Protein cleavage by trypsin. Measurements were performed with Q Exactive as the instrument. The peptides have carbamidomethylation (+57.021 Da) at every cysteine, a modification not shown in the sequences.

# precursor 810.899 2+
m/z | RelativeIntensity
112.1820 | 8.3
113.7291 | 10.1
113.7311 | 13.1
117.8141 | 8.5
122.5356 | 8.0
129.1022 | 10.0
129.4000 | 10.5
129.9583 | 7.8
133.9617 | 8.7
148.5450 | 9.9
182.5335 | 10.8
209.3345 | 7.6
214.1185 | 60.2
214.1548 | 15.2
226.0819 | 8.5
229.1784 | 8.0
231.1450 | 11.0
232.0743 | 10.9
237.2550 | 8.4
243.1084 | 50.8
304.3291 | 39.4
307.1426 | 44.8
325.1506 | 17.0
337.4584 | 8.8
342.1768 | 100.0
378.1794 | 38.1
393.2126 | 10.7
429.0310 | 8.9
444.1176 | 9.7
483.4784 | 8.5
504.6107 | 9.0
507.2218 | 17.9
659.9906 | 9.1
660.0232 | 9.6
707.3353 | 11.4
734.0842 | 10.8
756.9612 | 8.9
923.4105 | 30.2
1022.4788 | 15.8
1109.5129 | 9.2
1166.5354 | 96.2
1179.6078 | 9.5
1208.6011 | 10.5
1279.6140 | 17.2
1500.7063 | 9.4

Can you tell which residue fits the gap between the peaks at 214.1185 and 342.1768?
A residue mass of 128.0586, that of glutamine (Q), matches the observed gap of 128.0583.

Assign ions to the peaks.
307.1426 -> y2 +CK | 378.1794 -> y3 +A | 507.2218 -> y4 +E | 707.3353 -> y6 +SI | 923.4105 -> y8 +SE | 1022.4788 -> y9 +V | 1109.5129 -> y10 +S | 1166.5354 -> y11 +G | 1279.6140 -> y12 +I | 214.1185 -> b2 +VN | 342.1768 -> b3 +Q | 129.1022 -> y1-H2O | 325.1506 -> b3-NH3 | 232.0743 -> internal AC | 243.1084 -> internal NQ

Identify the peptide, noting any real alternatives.
VNQIGSVSESIEACK
Estimated confidence: confident